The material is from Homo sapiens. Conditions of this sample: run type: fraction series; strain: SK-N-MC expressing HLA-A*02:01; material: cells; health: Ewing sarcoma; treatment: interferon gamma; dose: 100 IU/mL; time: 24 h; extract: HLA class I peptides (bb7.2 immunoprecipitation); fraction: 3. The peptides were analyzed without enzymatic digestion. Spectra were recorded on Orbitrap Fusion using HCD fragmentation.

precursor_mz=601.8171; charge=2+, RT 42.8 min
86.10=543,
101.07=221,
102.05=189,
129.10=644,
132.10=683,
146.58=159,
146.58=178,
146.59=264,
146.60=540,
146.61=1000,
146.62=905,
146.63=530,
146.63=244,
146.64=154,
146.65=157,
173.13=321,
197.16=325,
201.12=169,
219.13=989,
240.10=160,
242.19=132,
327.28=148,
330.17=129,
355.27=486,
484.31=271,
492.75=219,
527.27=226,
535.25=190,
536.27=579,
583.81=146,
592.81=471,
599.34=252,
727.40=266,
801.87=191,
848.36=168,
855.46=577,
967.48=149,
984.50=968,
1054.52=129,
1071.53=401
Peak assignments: 219.13 (y(2)), 984.50 (b(8)), 132.10 (y(1)), 536.27 (b(9)²⁺), 855.46 (b(7)), 86.10 (imm. L/I), 355.27 (b(3)), 592.81 (precursor-H2O²⁺), 1071.53 (b(9)), 484.31 (b(4)), 727.40 (b(6)), 599.34 (b(5)), 527.27 (b(9)-H2O²⁺), 101.07 (imm. Q), 492.75 (b(8)²⁺), 102.05 (imm. E), 201.12 (y(2)-H2O), 848.36 (y(7)), 967.48 (b(8)-NH3), 327.28 (a(3)), 242.19 (b(2)), 330.17 (y(3)-H2O)
Candidate peptides:
1) KIIEDQQESL, probability 99%
Mods: none | Formula: C51H87N13O20 | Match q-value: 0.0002 | Protein match: Lupus La protein (SSB, P05455) | Protein positions: 317-326 | Precursor neutral mass: 1201.620 Da